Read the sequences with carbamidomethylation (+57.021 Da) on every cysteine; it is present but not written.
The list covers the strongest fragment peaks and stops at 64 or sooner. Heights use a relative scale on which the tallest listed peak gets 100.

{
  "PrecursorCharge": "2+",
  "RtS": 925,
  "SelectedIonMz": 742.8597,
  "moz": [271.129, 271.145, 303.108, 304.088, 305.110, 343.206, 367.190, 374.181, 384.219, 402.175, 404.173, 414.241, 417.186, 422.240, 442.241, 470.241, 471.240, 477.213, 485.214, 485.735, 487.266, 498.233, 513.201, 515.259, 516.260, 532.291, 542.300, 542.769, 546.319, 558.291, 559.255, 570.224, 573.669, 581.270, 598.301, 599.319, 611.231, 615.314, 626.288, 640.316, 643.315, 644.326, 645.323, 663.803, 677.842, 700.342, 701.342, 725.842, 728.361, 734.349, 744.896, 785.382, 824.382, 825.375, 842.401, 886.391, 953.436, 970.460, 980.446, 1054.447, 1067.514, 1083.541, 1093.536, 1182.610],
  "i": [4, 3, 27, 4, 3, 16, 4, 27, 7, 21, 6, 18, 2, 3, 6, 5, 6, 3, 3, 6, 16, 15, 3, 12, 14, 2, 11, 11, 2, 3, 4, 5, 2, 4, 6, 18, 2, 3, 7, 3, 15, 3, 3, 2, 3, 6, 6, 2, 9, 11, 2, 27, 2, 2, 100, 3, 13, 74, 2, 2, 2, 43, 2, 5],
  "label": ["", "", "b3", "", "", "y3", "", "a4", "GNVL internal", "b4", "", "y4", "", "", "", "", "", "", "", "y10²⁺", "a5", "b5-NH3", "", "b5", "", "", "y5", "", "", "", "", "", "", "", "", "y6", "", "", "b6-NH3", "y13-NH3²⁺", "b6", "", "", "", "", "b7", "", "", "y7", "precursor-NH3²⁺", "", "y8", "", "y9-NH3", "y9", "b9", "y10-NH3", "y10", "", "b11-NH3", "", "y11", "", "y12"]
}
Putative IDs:
1) MGNVLQGGEGQAPAR [99%]
Chemical formula: C60H101N21O21S
Calculated mass: 1483.7202 Da
Error: -10.3 ppm
Bonds covered: 10 of 14
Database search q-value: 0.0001
Measured neutral mass: 1483.705 Da
Peptide ends: one end was not made by the enzyme

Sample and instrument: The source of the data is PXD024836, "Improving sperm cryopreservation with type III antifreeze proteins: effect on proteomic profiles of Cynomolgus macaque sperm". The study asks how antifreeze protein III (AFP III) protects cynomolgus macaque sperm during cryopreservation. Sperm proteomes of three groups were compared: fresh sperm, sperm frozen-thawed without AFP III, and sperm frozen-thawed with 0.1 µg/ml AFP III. Conditions of this sample: organism: Macaca fascicularis; material: sperm. The enzyme used for digestion was trypsin. Spectra from timsTOF Pro.